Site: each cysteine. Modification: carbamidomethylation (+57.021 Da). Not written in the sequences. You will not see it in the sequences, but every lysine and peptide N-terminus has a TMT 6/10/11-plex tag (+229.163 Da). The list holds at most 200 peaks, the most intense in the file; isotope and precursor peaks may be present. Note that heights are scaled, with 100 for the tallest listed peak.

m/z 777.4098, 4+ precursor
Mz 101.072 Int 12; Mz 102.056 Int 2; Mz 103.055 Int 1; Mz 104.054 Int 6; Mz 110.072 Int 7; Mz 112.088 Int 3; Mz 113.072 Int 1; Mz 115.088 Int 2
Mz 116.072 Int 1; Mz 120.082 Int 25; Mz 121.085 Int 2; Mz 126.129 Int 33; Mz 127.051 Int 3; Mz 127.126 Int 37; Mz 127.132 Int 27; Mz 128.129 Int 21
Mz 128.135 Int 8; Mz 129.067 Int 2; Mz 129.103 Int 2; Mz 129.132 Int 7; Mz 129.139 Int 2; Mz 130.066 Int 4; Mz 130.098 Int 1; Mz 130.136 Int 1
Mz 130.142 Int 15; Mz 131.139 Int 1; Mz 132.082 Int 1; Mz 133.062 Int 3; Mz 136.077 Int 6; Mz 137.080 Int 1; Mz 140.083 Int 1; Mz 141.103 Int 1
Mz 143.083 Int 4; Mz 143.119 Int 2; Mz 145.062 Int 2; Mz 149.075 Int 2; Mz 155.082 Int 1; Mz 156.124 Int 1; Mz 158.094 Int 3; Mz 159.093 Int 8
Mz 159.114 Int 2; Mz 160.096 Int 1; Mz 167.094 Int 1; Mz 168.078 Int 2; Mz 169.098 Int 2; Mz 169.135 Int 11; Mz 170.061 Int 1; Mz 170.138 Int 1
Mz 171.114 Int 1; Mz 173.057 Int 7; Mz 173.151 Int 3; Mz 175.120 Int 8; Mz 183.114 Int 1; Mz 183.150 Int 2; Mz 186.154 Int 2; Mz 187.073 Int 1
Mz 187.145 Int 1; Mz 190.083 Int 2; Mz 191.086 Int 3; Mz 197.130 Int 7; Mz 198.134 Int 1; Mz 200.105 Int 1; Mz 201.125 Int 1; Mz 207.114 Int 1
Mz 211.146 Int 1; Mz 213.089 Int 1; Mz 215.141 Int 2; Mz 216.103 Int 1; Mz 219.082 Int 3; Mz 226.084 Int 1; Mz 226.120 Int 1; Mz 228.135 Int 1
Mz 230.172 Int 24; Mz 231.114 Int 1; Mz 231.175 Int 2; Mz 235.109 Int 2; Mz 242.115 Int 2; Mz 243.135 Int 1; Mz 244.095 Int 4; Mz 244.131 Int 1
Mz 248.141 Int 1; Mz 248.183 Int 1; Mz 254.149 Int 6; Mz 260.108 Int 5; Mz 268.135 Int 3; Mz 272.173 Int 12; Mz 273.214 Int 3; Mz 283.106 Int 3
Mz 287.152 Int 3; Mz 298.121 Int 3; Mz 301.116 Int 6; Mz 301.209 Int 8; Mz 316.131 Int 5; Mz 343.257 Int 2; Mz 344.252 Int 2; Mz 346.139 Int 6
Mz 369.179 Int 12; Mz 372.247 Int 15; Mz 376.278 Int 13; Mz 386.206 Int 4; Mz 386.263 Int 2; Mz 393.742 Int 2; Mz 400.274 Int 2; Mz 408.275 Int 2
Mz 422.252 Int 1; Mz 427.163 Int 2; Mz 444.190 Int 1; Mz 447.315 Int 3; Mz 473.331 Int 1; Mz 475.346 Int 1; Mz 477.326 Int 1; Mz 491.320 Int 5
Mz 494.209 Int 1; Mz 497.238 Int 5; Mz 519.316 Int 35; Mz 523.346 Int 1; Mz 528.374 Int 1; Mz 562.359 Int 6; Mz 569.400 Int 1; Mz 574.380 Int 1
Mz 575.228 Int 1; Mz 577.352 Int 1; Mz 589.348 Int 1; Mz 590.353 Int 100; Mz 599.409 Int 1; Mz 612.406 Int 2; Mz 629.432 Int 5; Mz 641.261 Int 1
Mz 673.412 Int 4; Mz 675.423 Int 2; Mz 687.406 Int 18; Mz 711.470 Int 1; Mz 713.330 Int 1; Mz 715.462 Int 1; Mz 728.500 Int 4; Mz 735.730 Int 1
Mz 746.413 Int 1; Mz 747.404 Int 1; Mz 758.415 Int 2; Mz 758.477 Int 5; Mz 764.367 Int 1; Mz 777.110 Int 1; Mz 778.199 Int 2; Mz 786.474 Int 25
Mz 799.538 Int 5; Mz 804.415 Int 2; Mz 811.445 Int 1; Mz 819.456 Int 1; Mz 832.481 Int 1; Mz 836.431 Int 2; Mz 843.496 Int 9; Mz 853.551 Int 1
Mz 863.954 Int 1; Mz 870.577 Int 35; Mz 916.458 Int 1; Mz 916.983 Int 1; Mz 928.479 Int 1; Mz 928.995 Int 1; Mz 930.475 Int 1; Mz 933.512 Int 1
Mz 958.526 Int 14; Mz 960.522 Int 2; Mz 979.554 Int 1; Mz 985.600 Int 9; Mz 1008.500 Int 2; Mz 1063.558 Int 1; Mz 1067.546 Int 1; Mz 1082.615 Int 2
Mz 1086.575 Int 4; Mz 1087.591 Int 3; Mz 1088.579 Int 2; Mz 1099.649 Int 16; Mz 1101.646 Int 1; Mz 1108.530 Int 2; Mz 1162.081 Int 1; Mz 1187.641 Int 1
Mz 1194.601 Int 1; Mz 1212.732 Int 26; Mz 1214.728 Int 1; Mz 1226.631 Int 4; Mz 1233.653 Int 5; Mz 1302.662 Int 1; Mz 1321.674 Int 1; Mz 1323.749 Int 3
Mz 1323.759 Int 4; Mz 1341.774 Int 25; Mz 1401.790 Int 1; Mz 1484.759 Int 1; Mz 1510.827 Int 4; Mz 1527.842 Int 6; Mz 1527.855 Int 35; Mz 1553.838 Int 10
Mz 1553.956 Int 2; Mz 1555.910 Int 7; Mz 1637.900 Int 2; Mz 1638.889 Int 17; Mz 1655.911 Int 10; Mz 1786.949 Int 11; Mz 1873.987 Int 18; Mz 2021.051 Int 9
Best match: AAFAPVGDQFSMQWELNDAAVKPR (confidence 99%)
Elemental formula: C135[13C]8H218N34[15N]2O39S
Precursor mass error: -0.3 ppm
Explained intensity: 78%
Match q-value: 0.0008
Taxon: Cupriavidus necator
Neutral mass: 3105.610 Da
Stretches of unproven order: none
Ion assignments:
* 175.120 = y1
* 272.173 = y2
* 629.432 = y3
* 728.500 = y4
* 799.538 = y5
* 400.274 = y5(2+)
* 870.577 = y6
* 985.600 = y7
* 1099.649 = y8
* 1212.732 = y9
* 1341.774 = y10
* 1527.842 = y11
* 1655.911 = y12
* 1786.949 = y13
* 1873.987 = y14
* 2021.051 = y15
* 301.209 = b1
* 372.247 = b2
* 519.316 = b3
* 590.353 = b4
* 687.406 = b5
* 786.474 = b6
* 843.496 = b7
* 958.526 = b8
* 1086.575 = b9
* 1233.653 = b10
* 158.094 = y1-NH3
* 612.406 = y3-NH3
* 711.470 = y4-NH3
* 853.551 = y6-NH3
* 1082.615 = y8-NH3
* 1323.759 = y10-H2O
* 1510.827 = y11-NH3
* 1637.900 = y12-H2O
* 1638.889 = y12-NH3
* 819.456 = y12-H2O(2+)
* 1302.662 = b11-H2O
* 273.214 = a1
* 344.252 = a2
* 491.320 = a3
* 562.359 = a4
* 758.477 = a6
* 115.088 = AA-CO internal
* 141.103 = AP-CO internal
* 143.083 = AA internal
* 143.119 = AV-CO internal
* 145.062 = GD-CO internal
* 169.098 = AP internal
* 169.135 = PV-CO internal
* 171.114 = AV internal
* 173.057 = GD internal
* 187.073 = DA internal
* 191.086 = SM-CO internal
* 197.130 = PV internal
* 207.114 = FS-CO internal
* 215.141 = EL-CO internal
* 219.082 = SM internal
* 228.135 = LN internal
* 235.109 = FS internal
* 243.135 = EL internal
* 244.095 = DQ internal
* 254.149 = PVG internal
* 260.108 = MQ internal
* 298.121 = WE-H2O internal
* 301.116 = GDQ internal
* 316.131 = WE internal
* 369.179 = PVGD internal
* 444.190 = QWE internal
* 494.209 = QFSM internal
* 497.238 = PVGDQ internal
* 528.374 = AVK internal
* 575.228 = MQWE internal
* 599.409 = AAVK internal
* 101.072 = immonium Q
* 102.056 = immonium E
* 104.054 = immonium M
* 112.088 = immonium R-NH3
* 120.082 = immonium F
* 159.093 = immonium W
* 230.172 = tag ion
* 126.129 = reporter
* 127.126 = reporter
* 127.132 = reporter
* 128.129 = reporter
* 128.135 = reporter
* 129.132 = reporter
* 129.139 = reporter
* 130.136 = reporter
* 130.142 = reporter
* 131.139 = reporter
* 121.085 = immonium F isotope
* 160.096 = immonium W isotope
* 170.138 = PV-CO internal isotope
* 198.134 = PV internal isotope
* 231.175 = tag ion isotope

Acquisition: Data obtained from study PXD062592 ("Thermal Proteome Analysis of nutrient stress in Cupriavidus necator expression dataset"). Biological source: Cupriavidus necator H16. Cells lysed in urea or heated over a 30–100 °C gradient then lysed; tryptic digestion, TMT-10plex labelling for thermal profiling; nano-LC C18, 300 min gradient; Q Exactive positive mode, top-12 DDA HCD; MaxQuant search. Recorded for this sample: strain: H16; material: cells. Peptides were produced with trypsin as the protease. Run on Q Exactive. Processing: isotope clusters collapsed and converted to charge 1; other peaks left as measured.